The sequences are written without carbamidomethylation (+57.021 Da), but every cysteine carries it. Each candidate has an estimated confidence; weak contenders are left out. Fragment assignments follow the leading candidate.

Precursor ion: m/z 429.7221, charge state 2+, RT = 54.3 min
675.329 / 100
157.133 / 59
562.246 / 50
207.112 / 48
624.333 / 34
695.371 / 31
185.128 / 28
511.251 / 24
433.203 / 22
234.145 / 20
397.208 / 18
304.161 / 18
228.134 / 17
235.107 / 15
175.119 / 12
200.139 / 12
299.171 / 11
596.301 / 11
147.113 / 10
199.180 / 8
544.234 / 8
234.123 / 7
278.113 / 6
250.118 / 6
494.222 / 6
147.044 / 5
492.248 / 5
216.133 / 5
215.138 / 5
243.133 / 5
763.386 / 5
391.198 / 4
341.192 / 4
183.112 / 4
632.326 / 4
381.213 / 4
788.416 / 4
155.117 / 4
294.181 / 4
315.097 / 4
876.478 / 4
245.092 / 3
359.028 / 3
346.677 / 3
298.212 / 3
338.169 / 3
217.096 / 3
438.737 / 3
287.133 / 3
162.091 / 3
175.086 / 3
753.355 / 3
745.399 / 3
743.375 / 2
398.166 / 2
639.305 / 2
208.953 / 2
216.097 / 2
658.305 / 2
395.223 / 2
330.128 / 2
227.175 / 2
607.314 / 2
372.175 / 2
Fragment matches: 207.112 is a2, 624.333 is y5, 695.371 is y6, 511.251 is y4, 234.145 is y2, 397.208 is y3, 304.161 is y5-NH3^2+, 235.107 is b2, 299.171 is int(AIN), 147.113 is y1, 494.222 is y4-NH3, 216.133 is y2-H2O, 391.198 is int(INY), 217.096 is b2-H2O
Proposed sequence: YAINYSK
Assignment confidence: confident
Other candidates: n/a
Elemental formula: C40H59N9O12
Calculated monoisotopic mass: 857.4283 Da
Cleavages seen: 6 of 6
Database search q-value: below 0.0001
Protein: dTDP-glucose 4,6-dehydratase (B9G79_09740, A0A1Z3N8N3)
Location: 291-297
Observed mass: 857.430 Da
Order not fixed by the main ion series: none

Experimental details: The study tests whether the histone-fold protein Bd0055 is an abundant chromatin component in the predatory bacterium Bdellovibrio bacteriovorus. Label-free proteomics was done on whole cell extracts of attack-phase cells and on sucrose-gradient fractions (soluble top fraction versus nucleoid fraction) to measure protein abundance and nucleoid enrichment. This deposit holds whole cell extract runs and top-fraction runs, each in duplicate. Sample details: organism: Bdellovibrio bacteriovorus; material: cells; extract: whole cell extract; method: Q Exactive, HCD, 120 min gradient. For digestion, trypsin was used. Fragment ions were generated by HCD.